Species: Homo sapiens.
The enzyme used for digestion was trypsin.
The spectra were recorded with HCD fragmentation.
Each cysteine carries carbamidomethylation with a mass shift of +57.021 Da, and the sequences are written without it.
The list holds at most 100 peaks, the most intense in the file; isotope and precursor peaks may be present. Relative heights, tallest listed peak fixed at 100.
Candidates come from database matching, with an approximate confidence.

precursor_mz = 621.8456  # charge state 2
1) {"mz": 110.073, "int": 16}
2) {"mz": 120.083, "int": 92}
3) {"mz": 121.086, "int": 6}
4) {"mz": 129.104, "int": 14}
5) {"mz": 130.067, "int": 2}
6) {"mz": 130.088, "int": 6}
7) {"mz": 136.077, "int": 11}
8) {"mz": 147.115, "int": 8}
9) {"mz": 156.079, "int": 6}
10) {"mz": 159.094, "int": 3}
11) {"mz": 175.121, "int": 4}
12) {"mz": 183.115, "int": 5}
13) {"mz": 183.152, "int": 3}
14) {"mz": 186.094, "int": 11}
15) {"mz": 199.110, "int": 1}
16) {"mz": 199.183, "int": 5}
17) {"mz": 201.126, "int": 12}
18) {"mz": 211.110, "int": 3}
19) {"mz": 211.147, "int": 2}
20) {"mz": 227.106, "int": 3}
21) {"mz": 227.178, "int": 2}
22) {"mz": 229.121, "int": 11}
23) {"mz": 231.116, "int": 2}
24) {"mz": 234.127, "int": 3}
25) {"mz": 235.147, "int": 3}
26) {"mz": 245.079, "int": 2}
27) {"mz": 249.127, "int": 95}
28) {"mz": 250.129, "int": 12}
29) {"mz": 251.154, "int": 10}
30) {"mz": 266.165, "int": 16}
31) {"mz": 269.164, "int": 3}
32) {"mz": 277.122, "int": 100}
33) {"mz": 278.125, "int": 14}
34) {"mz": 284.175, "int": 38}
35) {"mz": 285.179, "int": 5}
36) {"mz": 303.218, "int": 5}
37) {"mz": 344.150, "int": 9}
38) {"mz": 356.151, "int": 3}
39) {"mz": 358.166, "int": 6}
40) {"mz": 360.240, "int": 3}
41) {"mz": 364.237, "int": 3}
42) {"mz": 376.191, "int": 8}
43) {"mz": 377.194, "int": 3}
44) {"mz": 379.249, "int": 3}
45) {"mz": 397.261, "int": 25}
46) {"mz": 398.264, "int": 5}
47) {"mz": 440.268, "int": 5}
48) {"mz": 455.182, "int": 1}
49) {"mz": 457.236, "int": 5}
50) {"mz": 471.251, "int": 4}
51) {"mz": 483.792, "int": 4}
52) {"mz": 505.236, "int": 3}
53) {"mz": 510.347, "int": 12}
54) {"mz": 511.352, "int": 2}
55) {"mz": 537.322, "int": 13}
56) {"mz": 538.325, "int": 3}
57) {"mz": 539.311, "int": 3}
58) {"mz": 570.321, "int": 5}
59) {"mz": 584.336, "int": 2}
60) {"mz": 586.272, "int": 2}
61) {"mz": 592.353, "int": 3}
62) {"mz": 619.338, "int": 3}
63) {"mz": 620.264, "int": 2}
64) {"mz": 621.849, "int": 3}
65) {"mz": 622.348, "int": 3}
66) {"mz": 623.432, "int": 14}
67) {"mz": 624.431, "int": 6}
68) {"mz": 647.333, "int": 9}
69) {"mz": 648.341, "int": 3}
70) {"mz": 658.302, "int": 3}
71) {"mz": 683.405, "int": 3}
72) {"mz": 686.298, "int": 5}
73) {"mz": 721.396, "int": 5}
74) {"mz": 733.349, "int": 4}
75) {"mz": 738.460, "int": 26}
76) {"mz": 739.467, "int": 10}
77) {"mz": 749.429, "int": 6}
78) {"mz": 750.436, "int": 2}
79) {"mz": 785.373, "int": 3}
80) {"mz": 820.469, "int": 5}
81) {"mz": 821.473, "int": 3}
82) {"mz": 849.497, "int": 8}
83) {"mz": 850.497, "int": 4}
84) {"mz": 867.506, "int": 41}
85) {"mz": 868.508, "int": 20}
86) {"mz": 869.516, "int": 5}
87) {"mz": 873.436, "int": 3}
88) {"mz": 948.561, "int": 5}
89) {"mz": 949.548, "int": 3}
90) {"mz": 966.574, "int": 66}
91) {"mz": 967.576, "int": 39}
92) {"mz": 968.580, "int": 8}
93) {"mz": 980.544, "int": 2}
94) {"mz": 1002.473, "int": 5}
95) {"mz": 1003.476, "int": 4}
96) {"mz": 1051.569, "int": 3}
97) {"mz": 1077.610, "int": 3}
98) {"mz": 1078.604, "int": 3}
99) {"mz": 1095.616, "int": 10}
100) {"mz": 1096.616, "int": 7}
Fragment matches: 110.073 = imm(H), 120.083 = imm(F), 121.086 = imm(F) iso1, 129.104 = y1-H2O, 130.088 = y1-NH3, 147.115 = y1, 199.183 = internal LI-CO, 201.126 = internal EV-CO, 211.110 = internal EV-H2O, 227.178 = internal LI, 229.121 = internal EV, 245.079 = internal EN(deam), 249.127 = a2, 250.129 = a2 iso1, 251.154 = internal LH, 266.165 = y2-H2O, 277.122 = b2, 278.125 = b2 iso1, 284.175 = y2, 285.179 = y2 iso1, 344.150 = internal VEN(deam), 358.166 = internal EVE, 364.237 = internal ILH, 376.191 = b3, 377.194 = b3 iso1, 379.249 = y3-H2O, 397.261 = y3, 398.264 = y3 iso1, 457.236 = internal VEN(deam)L, 471.251 = internal EN(deam)LI, 483.792 = y8^2, 505.236 = b4, 510.347 = y4, 511.352 = y4 iso1, 539.311 = y9-H2O^2, 621.849 = prec^2, 622.348 = prec^2 iso1, 733.349 = b6, 738.460 = y6, 739.467 = y6 iso1, 849.497 = y7-H2O, 850.497 = y7-H2O iso1, 867.506 = y7, 868.508 = y7 iso1, 869.516 = y7 iso2, 948.561 = y8-H2O, 949.548 = y8-NH3, 966.574 = y8, 967.576 = y8 iso1, 968.580 = y8 iso2, 1077.610 = y9-H2O, 1078.604 = y9-H2O iso1, 1095.616 = y9, 1096.616 = y9 iso1
Assignment: FEVEN(deam)LILHK 99%
PTMs: deamidation on N5
Formula: C58H91N13O17
Matched intensity: 81%
Bonds covered: 8 of 9
Protein's organism: Homo sapiens
Measured neutral mass: 1241.677 Da
Order not fixed by the main ion series: N5-L6